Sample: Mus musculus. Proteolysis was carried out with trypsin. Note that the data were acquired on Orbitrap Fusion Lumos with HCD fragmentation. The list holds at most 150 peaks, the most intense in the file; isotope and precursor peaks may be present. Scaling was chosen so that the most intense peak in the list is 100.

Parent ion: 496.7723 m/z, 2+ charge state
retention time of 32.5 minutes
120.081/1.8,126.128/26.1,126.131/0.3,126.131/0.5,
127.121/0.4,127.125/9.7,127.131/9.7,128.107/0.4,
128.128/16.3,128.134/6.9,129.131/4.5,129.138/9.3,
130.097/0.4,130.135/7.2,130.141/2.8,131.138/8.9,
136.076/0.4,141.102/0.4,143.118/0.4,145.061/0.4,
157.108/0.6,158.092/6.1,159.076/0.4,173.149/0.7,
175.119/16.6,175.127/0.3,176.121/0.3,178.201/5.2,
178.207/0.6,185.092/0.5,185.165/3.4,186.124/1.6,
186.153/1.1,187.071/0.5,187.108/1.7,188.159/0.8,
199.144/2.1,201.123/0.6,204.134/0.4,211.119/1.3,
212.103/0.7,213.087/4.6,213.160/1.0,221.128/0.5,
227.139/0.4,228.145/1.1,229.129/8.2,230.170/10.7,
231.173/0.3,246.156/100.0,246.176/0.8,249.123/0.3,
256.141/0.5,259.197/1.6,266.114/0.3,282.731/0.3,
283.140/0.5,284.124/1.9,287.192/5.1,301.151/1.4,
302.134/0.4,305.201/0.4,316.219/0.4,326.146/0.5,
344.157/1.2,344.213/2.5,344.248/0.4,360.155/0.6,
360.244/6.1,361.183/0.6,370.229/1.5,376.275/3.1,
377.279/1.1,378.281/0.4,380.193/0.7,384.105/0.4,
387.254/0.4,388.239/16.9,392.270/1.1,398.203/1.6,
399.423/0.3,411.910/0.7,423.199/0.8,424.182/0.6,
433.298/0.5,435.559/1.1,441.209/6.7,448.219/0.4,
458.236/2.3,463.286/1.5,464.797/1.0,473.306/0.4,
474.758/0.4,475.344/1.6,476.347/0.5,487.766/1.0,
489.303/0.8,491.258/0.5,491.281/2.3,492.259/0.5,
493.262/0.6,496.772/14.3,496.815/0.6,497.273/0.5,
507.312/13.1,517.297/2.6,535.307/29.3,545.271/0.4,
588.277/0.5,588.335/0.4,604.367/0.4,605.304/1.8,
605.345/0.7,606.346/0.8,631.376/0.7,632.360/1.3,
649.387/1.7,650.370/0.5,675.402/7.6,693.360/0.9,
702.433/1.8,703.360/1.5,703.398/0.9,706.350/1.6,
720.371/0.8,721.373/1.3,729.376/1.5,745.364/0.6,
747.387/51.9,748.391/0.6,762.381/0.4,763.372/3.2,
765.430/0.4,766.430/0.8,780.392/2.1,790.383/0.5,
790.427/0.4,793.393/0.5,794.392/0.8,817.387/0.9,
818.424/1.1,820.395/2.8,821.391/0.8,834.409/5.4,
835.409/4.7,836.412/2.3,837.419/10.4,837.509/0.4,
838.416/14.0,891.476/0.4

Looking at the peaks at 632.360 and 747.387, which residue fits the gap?
Gap of 115.027 observed, consistent with residue mass 115.027 for aspartate (D).

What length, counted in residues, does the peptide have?
7 amino acid residues.

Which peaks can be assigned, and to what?
175.12  y1
246.16  y2
361.18  y3
458.24  y4
605.30  y5
706.35  y6
287.19  b1
388.24  b2
535.31  b3
632.36  b4
747.39  b5
818.42  b6
157.11  y1-H2O
158.09  y1-NH3
228.15  y2-H2O
229.13  y2-NH3
344.16  y3-NH3
441.21  y4-NH3
588.28  y5-NH3
370.23  b2-H2O
517.30  b3-H2O
729.38  b5-H2O
259.20  a1
360.24  a2
507.31  a3
604.37  a4
790.43  a6
487.77  parent-H2O²⁺
496.77  parent²⁺
159.08  int. DA-CO
185.09  int. PD-CO
187.07  int. DA
213.09  int. PD
221.13  int. TF-CO
249.12  int. TF
284.12  int. PDA
360.16  int. FPD
120.08  imm(F)
230.17  cleaved tag
126.13  tag reporter
126.13  tag reporter
126.13  tag reporter
127.12  tag reporter
127.13  tag reporter
127.13  tag reporter
128.13  tag reporter
128.13  tag reporter
129.13  tag reporter
129.14  tag reporter
130.14  tag reporter
130.14  tag reporter
131.14  tag reporter
176.12  y1 iso1
231.17  cleaved tag iso1
497.27  parent²⁺ iso1
748.39  b5 iso1

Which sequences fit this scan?
  [TMT6plex]-GTFPDAR (99%)

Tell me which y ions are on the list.
y1, y2, y3, y4, y5 and y6.